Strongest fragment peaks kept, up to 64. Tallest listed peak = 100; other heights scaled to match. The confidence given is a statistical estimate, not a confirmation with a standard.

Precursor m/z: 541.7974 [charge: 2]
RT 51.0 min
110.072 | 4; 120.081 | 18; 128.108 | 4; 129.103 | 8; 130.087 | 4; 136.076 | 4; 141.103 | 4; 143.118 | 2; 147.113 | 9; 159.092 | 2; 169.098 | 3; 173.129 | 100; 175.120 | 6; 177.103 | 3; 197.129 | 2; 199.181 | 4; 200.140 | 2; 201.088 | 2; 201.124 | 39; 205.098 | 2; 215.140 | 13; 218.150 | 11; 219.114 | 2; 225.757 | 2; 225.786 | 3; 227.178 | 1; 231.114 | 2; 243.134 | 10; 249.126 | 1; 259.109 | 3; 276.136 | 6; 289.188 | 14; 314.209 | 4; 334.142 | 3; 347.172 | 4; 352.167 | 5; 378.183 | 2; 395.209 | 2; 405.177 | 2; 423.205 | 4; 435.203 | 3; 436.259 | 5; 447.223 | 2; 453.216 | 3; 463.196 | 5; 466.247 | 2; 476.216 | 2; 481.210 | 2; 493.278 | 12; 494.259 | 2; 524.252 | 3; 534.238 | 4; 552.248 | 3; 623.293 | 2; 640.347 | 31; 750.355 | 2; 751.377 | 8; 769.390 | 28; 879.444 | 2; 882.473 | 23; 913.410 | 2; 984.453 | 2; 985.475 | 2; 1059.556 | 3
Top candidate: SLIEFGFAAK - very high
Modified residues: none; Chemical formula: C52H79N11O14; Precursor error: -0.5 ppm; Matched intensity: 81%; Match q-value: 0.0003; Stretches of unproven order: S1-L2
Ion assignments: Imm-F (120.081) | y1-H2O (129.103) | y1-NH3 (130.087) | y1 (147.113) | a2 (173.129) | FG-CO internal (177.103) | LI-CO internal (199.181) | y2-H2O (200.140) | b2 (201.124) | FG internal (205.098) | IE-CO internal (215.140) | y2 (218.150) | FA internal (219.114) | LI internal (227.178) | IE internal (243.134) | GFA internal (276.136) | y3 (289.188) | b3 (314.209) | EFG internal (334.142) | GFAA internal (347.172) | FGF internal (352.167) | FGFA internal (423.205) | y4 (436.259) | IEFG internal (447.223) | EFGF internal (481.210) | y5 (493.278) | y6 (640.347) | y7-H2O (751.377) | y7 (769.390) | y8 (882.473)

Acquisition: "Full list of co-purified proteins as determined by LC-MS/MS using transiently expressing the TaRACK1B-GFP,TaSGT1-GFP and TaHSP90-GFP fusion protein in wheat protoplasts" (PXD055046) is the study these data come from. Species: Triticum aestivum. Sample conditions: material: protoplasts; genotype: transient expression of TaSGT1-GFP; treatment: bait TaSGT1-GFP; time: 16 h after transfection; extract: immunoprecipitation eluate. Cleavage enzyme: trypsin. The peptide ions were fragmented by HCD.